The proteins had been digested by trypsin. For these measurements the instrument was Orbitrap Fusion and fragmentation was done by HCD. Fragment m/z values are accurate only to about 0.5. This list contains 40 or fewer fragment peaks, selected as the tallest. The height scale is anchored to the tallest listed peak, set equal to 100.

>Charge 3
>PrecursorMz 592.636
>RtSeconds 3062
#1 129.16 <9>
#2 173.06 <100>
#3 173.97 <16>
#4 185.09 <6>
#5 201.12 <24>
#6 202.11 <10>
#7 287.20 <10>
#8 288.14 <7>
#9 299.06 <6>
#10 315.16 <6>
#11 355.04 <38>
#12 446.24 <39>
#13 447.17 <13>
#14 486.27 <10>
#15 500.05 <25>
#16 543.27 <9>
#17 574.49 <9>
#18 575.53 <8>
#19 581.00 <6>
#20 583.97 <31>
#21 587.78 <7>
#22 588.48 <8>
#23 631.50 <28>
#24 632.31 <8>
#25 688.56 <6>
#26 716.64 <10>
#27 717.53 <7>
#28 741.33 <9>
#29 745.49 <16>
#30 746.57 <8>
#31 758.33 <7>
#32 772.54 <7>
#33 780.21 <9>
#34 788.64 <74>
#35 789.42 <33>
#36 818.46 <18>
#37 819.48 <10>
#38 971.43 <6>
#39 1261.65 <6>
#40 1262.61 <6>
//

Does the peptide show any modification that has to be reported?
No reportable modification.

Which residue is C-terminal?
Lysine, K.

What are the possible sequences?
SISGGISGQGNPFKPSDK (prob. 99%)

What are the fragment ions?
y(4) = 446.24 | y(5) = 574.49 | y(7) = 818.46 | y(11)++ = 587.78 | y(12) = 1261.65 | y(12)++ = 631.50 | y(14)++ = 716.64 | y(16)++ = 788.64 | b(2) = 201.12 | b(16)++ = 758.33 | y(1)-H2O = 129.16 | y(9)-H2O = 971.43 | y(9)-H2O++ = 486.27 | a(2) = 173.06 | y(4) isotope = 447.17 | y(7) isotope = 819.48 | y(12) isotope = 1262.61

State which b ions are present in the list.
b2 and b16.